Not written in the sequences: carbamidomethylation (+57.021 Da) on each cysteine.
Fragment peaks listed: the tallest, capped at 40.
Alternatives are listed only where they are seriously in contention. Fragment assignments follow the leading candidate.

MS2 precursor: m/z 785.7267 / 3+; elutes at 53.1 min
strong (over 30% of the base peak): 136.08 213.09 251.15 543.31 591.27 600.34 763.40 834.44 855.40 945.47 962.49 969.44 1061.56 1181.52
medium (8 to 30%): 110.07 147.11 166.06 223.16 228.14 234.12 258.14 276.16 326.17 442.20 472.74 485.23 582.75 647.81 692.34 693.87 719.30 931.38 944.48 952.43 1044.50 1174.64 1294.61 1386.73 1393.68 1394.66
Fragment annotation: [(110.07, "immonium H"), (136.08, "immonium Y"), (147.11, "y(1)"), (213.09, "int(PD)"), (223.16, "a(2)"), (228.14, "int(VQ)"), (251.15, "b(2)"), (258.14, "y(2)-H2O"), (276.16, "y(2)"), (326.17, "int(PDL)"), (442.20, "int(PATGD)"), (472.74, "y(9)-H2O^2"), (485.23, "b(9)^2"), (543.31, "y(5)"), (582.75, "b(11)-NH3^2"), (591.27, "b(11)^2"), (600.34, "y(6)"), (647.81, "b(12)^2"), (692.34, "b(7)"), (693.87, "y(13)^2"), (763.40, "y(7)"), (834.44, "y(8)"), (855.40, "b(8)"), (944.48, "y(9)-H2O"), (945.47, "y(9)-NH3"), (962.49, "y(9)"), (969.44, "b(9)"), (1044.50, "y(20)-NH3^2"), (1061.56, "y(10)"), (1174.64, "y(11)"), (1181.52, "b(11)"), (1294.61, "b(12)"), (1386.73, "y(13)"), (1393.68, "b(13)")]
Proposed peptides:
- IHPATGDYNPDLVQAYGPGLEK (99%)
Matched intensity: 92%; Cleavages seen: 13 of 21; Organism: Mus musculus; Residues whose order the peaks leave open: I1-H2, P3-D7, P10-D11, P18-L20

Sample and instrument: This one is from Mus musculus. Recorded for this sample: material: primary myoblasts; genotype: floxed control (Tnf flox); time: 2 days differentiation; extract: cytoplasmic protein fraction. Proteins were cut into peptides with trypsin. Instrument used: Orbitrap Exploris 480. Fragmentation used: HCD.